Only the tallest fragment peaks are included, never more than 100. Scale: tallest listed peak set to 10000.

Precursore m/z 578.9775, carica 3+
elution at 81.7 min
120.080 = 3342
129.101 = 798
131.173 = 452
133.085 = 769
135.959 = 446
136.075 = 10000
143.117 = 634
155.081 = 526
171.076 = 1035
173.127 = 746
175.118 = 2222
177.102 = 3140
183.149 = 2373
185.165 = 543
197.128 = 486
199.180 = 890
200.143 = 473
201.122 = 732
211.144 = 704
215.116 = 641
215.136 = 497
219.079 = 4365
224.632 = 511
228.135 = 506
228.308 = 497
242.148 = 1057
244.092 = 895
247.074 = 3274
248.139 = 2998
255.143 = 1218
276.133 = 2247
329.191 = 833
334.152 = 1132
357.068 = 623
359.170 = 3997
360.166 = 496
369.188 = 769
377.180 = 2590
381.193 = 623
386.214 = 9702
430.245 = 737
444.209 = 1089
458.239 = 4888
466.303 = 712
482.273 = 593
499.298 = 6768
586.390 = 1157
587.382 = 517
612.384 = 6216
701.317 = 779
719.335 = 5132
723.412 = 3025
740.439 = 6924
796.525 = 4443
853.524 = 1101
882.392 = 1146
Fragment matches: y1 +R 175.118, y3 +GP 329.191, y4 +G 386.214, y5 +L 499.298, y6 +L 612.384, y7 +Q 740.439, y8 +I 853.524, b2 +[Carbamidomethyl]-FA 276.133, b3 +T 377.180, b6 +VQD 719.335, b7 +Y 882.392, y2-NH3 255.143, y4-NH3 369.188, y5-NH3 482.273, y7-NH3 723.412, b3-H2O 359.170, b4-H2O 458.239, b6-H2O 701.317, a1 177.102, a2 248.139, internal-GP 155.081, internal-TV-CO 173.127, internal-TV 201.122, internal-VQ 228.135, internal-IQ 242.148, internal-QD 244.092, internal-TVQD 444.209, imm(F) 120.080, imm(Y) 136.075
Candidate: [Carbamidomethyl]-FATVQDYIQLLGGPR
Posterior probability: 75%

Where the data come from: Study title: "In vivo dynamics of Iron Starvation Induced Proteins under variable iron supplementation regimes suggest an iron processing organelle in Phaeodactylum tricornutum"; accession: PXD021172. The sample analysed here came from Phaeodactylum tricornutum. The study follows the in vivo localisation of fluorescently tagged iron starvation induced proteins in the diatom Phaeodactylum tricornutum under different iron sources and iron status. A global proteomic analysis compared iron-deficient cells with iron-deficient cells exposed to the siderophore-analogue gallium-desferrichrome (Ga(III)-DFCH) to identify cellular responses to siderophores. Sample conditions: material: cells. Enzyme used for proteolysis: trypsin. The data come from Q Exactive Plus.